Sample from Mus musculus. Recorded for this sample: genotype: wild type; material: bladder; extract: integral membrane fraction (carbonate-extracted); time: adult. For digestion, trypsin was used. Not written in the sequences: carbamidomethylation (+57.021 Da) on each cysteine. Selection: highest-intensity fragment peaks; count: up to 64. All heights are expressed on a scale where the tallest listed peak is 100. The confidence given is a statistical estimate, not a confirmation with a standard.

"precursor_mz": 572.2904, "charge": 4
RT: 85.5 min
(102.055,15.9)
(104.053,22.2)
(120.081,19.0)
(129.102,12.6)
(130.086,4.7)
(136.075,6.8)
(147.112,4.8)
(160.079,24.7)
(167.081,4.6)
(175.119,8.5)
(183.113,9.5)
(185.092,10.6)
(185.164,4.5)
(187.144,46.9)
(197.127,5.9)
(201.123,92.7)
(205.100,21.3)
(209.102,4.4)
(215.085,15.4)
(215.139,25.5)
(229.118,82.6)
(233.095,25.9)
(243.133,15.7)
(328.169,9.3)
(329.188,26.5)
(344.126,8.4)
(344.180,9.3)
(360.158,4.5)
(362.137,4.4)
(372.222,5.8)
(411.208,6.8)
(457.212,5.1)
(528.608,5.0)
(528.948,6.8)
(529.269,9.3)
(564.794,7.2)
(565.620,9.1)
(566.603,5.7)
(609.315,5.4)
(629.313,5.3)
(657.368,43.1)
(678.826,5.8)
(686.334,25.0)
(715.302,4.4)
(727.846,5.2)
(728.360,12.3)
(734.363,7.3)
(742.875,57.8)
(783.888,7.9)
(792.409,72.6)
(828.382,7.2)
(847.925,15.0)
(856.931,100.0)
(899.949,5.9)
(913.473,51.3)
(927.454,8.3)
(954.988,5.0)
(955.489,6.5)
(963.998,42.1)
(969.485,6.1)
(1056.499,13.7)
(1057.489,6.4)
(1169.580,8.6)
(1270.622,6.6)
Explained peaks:
147.112  y1 +K
372.222  y4 +PAG
657.368  y6 +ER
329.188  y6(2+)
564.794  y10(2+)
629.313  y11(2+) +E
686.334  y12(2+) +N
742.875  y13(2+) +L
792.409  y14(2+) +V
528.608  y14(3+)
856.931  y15(2+) +E
913.473  y16(2+) +L
609.315  y16(3+)
963.998  y17(2+) +T
229.118  b2 +VE
360.158  b3 +M
129.102  y1-H2O
130.086  y1-NH3
734.363  y13-NH3(2+)
847.925  y15-H2O(2+)
954.988  y17-H2O(2+)
955.489  y17-NH3(2+)
201.123  a2
187.144  TL-CO internal
197.127  TL-H2O internal
205.100  MT-CO internal
215.085  MT-H2O internal
215.139  TL internal
233.095  MT internal
243.133  LE internal
344.126  EMT-H2O internal
344.180  TLE internal
362.137  EMT internal
102.055  immonium E
104.053  immonium M
ID: VEMTLEVLNEREADERPAGK (0.99)
Molecular formula: C95H160N28O35S
Theoretical neutral mass: 2285.1322 Da
Precursor error: +0.1 ppm
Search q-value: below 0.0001
Source protein: Myoferlin (Myof, Q69ZN7)
Protein positions: 1953-1972
Organism: Mus musculus
Neutral mass: 2285.132 Da